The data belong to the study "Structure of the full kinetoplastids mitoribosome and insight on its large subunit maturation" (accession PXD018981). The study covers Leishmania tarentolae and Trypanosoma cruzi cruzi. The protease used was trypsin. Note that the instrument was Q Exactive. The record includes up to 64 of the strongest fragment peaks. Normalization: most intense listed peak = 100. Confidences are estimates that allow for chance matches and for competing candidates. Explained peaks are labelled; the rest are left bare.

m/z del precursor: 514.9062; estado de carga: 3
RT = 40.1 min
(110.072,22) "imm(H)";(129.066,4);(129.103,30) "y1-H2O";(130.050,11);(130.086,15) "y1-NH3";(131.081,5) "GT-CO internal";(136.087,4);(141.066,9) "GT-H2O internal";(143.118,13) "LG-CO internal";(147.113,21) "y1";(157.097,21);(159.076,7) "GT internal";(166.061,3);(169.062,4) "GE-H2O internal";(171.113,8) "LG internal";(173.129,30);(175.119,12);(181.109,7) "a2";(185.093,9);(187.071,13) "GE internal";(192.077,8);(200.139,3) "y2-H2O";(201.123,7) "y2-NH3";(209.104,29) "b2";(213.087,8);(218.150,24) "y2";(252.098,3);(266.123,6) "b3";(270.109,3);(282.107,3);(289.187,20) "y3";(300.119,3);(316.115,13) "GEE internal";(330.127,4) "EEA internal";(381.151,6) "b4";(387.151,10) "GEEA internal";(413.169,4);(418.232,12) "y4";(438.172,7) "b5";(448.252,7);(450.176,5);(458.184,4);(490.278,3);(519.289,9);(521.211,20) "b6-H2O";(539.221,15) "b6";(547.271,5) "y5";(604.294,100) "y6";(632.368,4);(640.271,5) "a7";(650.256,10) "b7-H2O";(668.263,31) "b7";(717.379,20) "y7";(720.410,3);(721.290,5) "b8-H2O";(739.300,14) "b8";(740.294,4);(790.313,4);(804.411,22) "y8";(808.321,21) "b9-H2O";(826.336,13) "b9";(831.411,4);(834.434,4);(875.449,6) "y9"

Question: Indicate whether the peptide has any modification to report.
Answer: Negative.

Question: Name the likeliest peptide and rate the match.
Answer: AHGDGTEASLGEEAAK 99%

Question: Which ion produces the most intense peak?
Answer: It is y6 at m/z 604.294: the last 6 residues (GEEAAK), charge 1+.

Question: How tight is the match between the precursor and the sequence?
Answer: Against the calculated m/z of 514.9059, the error is +0.6 ppm.

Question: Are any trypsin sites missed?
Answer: It has none.

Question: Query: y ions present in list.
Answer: y1, y2, y3, y4, y5, y6, y7, y8 and y9.